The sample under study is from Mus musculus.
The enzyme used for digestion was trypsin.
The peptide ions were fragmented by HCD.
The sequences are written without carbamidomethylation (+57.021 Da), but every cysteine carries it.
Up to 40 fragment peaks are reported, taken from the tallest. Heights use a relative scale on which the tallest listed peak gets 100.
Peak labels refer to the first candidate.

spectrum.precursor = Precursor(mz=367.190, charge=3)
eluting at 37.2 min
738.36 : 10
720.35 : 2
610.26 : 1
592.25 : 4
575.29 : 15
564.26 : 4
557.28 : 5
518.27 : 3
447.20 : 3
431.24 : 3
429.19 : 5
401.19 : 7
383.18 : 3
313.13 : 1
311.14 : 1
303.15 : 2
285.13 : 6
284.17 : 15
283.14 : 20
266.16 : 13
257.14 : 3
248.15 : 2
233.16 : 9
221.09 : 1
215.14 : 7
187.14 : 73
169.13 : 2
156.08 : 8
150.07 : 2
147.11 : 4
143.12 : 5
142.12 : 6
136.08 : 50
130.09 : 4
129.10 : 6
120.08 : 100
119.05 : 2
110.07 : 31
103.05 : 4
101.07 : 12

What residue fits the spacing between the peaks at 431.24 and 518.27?
Gap: 87.03 | Match: serine (S) | Residue mass: 87.03

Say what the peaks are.
110.07	immonium H
120.08	immonium F
129.10	y1-H2O
130.09	y1-NH3
136.08	immonium Y
147.11	y1
187.14	a2
215.14	b2
221.09	internal YG
257.14	internal FH-CO
266.16	y2-H2O
283.14	internal FY-CO
284.17	y2
285.13	internal FH
311.14	internal FY
429.19	internal GSFH
431.24	y3
518.27	y4
557.28	y5-H2O
575.29	y5
720.35	y6-H2O
738.36	y6

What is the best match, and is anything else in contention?
TLFYGSFHK (confidence 99%)